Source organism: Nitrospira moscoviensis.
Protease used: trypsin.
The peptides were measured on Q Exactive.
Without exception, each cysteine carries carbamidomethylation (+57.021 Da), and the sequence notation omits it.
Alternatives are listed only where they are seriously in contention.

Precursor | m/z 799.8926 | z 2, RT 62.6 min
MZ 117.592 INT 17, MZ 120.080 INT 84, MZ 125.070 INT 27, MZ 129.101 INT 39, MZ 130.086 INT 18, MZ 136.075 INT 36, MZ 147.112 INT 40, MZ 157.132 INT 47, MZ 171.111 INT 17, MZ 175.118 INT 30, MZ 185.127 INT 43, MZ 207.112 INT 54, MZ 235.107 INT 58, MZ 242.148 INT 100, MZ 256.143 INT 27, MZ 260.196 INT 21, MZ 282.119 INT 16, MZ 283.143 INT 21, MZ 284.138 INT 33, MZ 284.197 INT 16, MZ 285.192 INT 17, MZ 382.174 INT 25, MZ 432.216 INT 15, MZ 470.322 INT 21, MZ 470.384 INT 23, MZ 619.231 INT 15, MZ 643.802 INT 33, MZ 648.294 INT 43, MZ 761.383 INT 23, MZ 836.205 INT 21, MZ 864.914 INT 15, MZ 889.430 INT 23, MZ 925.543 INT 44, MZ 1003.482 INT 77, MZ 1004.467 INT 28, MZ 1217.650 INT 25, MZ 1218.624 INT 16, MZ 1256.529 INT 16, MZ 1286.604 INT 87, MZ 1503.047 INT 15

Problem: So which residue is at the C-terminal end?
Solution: It is arginine (R).

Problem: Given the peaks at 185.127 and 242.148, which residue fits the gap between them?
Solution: The observed gap, 57.021, agrees with the residue mass of glycine (G), 57.021.

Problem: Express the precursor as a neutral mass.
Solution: Taking the proton mass 1.00728 off the m/z and then multiplying by 2 gives 1597.771 Da.

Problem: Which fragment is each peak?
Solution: y1 +R 175.118, y3 +QE 432.216, y5 +SE 648.294, y6 +L 761.383, y7 +Q 889.430, y8 +N 1003.482, y10 +PW 1286.604, y10^2+ 643.802, b2 +AL 185.127, b3 +G 242.148, a2 157.132

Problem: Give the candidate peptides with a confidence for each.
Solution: {"ALGAPWNQLSEQER": "99%"}

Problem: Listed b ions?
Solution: b2 and b3.

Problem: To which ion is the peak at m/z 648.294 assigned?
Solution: For m/z 648.294, the assignment is y5: the last 5 residues (SEQER), charge 1+.